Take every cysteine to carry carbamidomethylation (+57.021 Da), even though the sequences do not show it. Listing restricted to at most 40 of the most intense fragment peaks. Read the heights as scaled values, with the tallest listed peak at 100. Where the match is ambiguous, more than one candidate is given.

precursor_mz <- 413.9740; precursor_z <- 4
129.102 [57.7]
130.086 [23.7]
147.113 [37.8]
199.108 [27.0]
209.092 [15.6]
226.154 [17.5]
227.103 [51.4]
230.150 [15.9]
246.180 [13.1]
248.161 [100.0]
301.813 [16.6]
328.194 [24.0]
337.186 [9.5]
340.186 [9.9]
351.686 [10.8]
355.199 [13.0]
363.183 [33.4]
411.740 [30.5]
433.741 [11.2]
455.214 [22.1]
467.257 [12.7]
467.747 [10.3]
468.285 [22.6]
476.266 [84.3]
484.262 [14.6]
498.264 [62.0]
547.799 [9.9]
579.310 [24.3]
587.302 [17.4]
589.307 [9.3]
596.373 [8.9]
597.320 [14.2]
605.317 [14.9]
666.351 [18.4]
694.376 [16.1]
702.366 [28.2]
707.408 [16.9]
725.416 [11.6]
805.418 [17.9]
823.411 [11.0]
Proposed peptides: {"KPEIKEPEPELDTK": "very strong, 99%"}
Modified residues: none | Calculated monoisotopic mass: 1651.8669 Da | Precursor error: +0.0 ppm | Bonds covered: 12 of 13 | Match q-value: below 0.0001 | Precursor neutral mass: 1651.867 Da | Order not shown by the fragments: K1-P2
Identified fragments: y1 (147.113), y2 (248.161), y3 (363.183), y4 (476.266), y5 (605.317), y6 (702.366), y6 2+ (351.686), b2 (226.154), b3 (355.199), b4 (468.285), b5 (596.373), b6 (725.416), b7 2+ (411.740), b10 2+ (589.307), y1-H2O (129.102), y1-NH3 (130.086), y2-H2O (230.150), y5-H2O (587.302), b3-H2O (337.186), b6-H2O (707.408), b8-H2O 2+ (467.257), b8-NH3 2+ (467.747), PE-CO internal (199.108), PE-H2O internal (209.092), PE internal (227.103), PEI internal (340.186), PELD internal (455.214), PEIKE internal (597.320), PEIKEP internal (694.376)

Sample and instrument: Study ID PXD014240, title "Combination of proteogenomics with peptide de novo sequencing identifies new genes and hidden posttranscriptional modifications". Species of origin: Sordaria macrospora. Experimental condition: strain: R19027 (wild type); genotype: wild type; genome: PRJNA391581; material: mycelium; time: 7 days; medium: BMM liquid medium; method: trypsin digestion, pH 8. The peptides result from digestion with trypsin.